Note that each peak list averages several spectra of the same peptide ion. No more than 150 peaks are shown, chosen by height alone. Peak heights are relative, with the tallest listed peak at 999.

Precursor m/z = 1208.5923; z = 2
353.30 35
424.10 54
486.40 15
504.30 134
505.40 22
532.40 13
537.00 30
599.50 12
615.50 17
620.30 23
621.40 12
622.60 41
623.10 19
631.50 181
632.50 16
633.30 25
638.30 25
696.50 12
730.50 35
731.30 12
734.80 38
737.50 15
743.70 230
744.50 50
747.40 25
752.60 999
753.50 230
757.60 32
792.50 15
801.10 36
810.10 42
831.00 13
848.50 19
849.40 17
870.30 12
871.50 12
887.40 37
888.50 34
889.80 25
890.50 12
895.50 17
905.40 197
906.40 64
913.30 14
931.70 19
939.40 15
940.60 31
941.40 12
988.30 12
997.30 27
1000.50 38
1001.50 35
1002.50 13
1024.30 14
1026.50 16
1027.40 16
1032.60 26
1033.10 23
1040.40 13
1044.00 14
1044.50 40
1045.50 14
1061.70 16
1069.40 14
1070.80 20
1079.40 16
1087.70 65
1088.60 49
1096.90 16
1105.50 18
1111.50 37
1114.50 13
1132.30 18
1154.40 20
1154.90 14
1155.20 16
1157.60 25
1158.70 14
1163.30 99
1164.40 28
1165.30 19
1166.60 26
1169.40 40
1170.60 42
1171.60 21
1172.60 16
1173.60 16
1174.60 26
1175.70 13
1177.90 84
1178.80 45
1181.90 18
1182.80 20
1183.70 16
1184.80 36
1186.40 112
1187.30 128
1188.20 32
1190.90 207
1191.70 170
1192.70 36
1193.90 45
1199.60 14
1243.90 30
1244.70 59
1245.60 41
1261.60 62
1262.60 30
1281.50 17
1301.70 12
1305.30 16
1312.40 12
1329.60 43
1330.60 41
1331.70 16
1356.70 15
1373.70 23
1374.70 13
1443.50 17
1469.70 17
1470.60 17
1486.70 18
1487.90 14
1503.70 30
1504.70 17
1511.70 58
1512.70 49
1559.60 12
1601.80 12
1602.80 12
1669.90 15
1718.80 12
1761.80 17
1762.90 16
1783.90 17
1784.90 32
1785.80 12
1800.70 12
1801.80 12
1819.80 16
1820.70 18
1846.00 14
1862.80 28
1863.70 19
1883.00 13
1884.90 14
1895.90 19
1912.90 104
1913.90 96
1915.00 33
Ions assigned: y4+ 504.30, y5+ +E 633.30, y6+ +N 747.40, y8+ +GT 905.40, y10+ +LR 1174.60, y11+ +S 1261.60, y11++ 631.50, y13+ +LE 1503.70, y13++ 752.60, y16++ +TC[Carbamidomethyl]D 940.60, y18++ +AL 1032.60, b4+ 424.10, b6+ +LT 638.30, b13+ 1511.70, b17+ 1912.90, y8-H2O+ 887.40, y9-NH3+ 1044.50, y10-NH3+ 1157.60, y12-NH3+ 1373.70, y16-NH3+ 1862.80, b6-H2O+ 620.30, y4+ isotope 505.40, b6-H2O+ isotope 621.40, y8+ isotope 906.40, y9-NH3+ isotope 1045.50, y10-NH3+ isotope 1158.70, y10+ isotope 1175.70, y11+ isotope 1262.60, y12-NH3+ isotope 1374.70, y13+ isotope 1504.70, b13+ isotope 1512.70, y16-NH3+ isotope 1863.70, b17+ isotope 1913.90
Top hit: Q[Gln->pyro-Glu]LQALTC[Carbamidomethyl]DLESLRGTNESLER (0.99)
PTMs: cyclisation to pyroglutamate on Q1 and carbamidomethylation on C7 | Formula: C99H166N30O38S | Matched intensity: 41% | Protein: Glial fibrillary acidic protein (Gfap, P47819) | Residues: 286-306 | Species: Rattus norvegicus | Residues whose order the peaks leave open: Q1-Q3, C7-D8, L9-E10, L12-R13, G14-T15, S18-R21

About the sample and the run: The material is from Rattus norvegicus. Fragmentation used: CID. Fragment m/z values are accurate only to about 0.5.